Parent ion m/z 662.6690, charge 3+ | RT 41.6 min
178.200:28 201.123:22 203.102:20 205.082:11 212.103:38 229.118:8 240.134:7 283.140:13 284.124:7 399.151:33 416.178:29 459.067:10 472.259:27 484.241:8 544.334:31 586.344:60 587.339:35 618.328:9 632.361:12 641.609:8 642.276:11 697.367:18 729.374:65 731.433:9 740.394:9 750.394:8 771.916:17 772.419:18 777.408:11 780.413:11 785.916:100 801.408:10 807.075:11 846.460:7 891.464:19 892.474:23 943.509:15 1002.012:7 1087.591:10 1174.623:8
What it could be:
* APQKSEVPHISPADLPNAD, strong, 90%
Modified residues: none
Elemental formula: C86H136N24O30
Calculated monoisotopic mass: 1984.9854 Da
Precursor error: -0.1 ppm
Bonds covered: 6 of 18
Order not fixed by the main ion series: A1-V7, P8-I10, P12-D14, P16-N17, A18-D19
Assigned peaks:
- 205.082: y2
- 283.140: PNA internal
- 284.124: PAD internal
- 399.151: y4-NH3
- 416.178: y4
- 729.374: b14 2+
- 740.394: b7
- 777.408: b15-NH3 2+
- 785.916: b15 2+
- 891.464: b17 2+
- 1087.591: b10
- 1174.623: b11

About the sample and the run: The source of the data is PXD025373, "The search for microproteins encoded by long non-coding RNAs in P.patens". Biological source: Physcomitrium patens. Sample conditions: material: gametophore; extract: endogenous peptides. Undigested sample; no protease applied. How were the spectra acquired? On Q Exactive HF, using HCD.